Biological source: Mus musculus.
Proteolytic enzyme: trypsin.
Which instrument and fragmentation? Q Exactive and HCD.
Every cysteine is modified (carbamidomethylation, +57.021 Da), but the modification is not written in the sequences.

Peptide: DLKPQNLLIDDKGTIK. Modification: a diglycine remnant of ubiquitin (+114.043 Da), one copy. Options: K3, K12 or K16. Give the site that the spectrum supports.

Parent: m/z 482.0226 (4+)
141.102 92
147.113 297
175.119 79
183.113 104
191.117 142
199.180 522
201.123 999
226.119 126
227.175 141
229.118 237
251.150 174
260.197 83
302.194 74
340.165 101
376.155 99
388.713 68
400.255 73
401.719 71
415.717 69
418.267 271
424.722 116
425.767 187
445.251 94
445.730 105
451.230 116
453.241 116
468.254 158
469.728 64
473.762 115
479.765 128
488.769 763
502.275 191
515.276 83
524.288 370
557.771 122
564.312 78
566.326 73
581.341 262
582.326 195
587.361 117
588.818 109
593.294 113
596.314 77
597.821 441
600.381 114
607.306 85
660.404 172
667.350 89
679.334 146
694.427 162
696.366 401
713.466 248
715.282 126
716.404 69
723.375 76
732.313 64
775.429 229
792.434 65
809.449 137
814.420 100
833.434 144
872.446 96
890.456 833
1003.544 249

Answer: K12 (DLKPQNLLIDDK(gg)GTIK). Supporting ion data: y1 at 147.113, y4 at 418.267 and b14 2+ at 833.434. Fit: K12, not K16. Modification at K12 explains y6 at 775.429, y7 at 890.456 and y8 at 1003.544; modification at K3 does not.

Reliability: secure, 99%
Peak annotations: 147.113 -> y1 | 199.180 -> int LL-CO | 201.123 -> a2 | 226.119 -> int PQ | 227.175 -> int LL | 229.118 -> b2 | 260.197 -> y2 | 400.255 -> y4-H2O | 418.267 -> y4 | 445.730 -> y7 2+ | 453.241 -> int PQNL | 468.254 -> int KPQN | 502.275 -> y8 2+ | 564.312 -> b5-H2O | 566.326 -> y14 3+ | 582.326 -> b5 | 660.404 -> y5 | 679.334 -> b6-NH3 | 696.366 -> b6 | 775.429 -> y6 | 792.434 -> b7-NH3 | 809.449 -> b7 | 833.434 -> b14 2+ | 872.446 -> y7-H2O | 890.456 -> y7 | 1003.544 -> y8